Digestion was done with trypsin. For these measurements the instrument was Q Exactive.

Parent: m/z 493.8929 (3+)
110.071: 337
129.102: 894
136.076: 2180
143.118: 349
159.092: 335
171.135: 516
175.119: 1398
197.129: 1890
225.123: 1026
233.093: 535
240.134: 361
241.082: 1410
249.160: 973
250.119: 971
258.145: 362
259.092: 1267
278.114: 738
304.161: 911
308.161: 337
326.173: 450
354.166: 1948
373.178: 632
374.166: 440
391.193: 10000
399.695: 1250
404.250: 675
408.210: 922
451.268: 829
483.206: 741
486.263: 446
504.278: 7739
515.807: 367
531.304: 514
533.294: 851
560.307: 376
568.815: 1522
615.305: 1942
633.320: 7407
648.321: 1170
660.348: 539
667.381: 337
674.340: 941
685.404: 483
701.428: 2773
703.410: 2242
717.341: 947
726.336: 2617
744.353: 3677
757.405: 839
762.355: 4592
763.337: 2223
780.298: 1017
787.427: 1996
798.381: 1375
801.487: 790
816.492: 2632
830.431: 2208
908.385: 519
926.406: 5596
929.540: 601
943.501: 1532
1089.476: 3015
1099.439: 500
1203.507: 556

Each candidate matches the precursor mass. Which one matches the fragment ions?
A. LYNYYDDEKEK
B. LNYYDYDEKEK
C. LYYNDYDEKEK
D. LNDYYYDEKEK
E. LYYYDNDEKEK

A, sequence LYNYYDDEKEK. Matched b and y ions stand at 8 for A, 6 for B, 5 for C, 3 for D and 5 for E.

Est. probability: 99%
Matched peaks:
129.102 → y1-H2O
136.076 → Imm-Y
249.160 → a2
258.145 → y2-H2O
373.178 → y6-H2O++
374.166 → b3-NH3
391.193 → b3
404.250 → y3
533.294 → y4
648.321 → y5
763.337 → y6
908.385 → y7-H2O
926.406 → y7
1089.476 → y8
1203.507 → y9